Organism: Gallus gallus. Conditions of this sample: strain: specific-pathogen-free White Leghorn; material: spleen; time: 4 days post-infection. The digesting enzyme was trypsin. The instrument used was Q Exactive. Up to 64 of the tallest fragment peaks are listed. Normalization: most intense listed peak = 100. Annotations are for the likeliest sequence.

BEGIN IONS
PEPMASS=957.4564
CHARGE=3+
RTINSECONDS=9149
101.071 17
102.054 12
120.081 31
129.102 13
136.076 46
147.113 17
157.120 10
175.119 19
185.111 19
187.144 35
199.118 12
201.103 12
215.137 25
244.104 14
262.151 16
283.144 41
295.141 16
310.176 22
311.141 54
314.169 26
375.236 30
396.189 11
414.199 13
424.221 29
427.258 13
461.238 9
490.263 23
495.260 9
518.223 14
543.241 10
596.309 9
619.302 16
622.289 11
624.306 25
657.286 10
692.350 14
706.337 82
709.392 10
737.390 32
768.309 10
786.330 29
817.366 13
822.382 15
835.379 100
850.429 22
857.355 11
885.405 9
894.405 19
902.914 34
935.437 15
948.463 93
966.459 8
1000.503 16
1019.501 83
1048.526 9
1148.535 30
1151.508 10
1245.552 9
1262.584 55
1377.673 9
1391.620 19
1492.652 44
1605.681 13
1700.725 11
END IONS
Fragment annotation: 175.119: y1+, 262.151: y2+, 375.236: y3+, 490.263: y4+, 619.302: y5+, 706.337: y6+, 835.379: y7+, 948.463: y8+, 1019.501: y9+, 1148.535: y10+, 1262.584: y11+, 1391.620: y12+, 902.914: y16++, 311.141: b2+, 424.221: b3+, 495.260: b4+, 624.306: b5+, 737.390: b6+, 817.366: y7-H2O+, 1245.552: y11-NH3+, 894.405: y16-NH3++, 1048.526: b9-H2O+, 283.144: a2+, 596.309: a5+, 709.392: a6+, 314.169: int. LAE, 414.199: int. PSQT, 427.258: int. LAEL, 461.238: int. FLAE, 543.241: int. PSQTE, 657.286: int. PSQTEN, 101.071: immonium Q, 102.054: immonium E, 120.081: immonium F, 136.076: immonium Y
Peptide call: YFLAELLSEPSQTENEALESEDLSR
Match probability: 0.99
Other contenders: none
Modified residues: none
Formula: C124H192N30O48
Calculated monoisotopic mass: 2869.3505 Da
Mass error: -1.1 ppm
Matched intensity: 69%
Backbone bonds with an ion: 18 of 24
Observed mass: 2869.347 Da
Residues whose order the peaks leave open: Y1-F2, L7-E9, P10-T13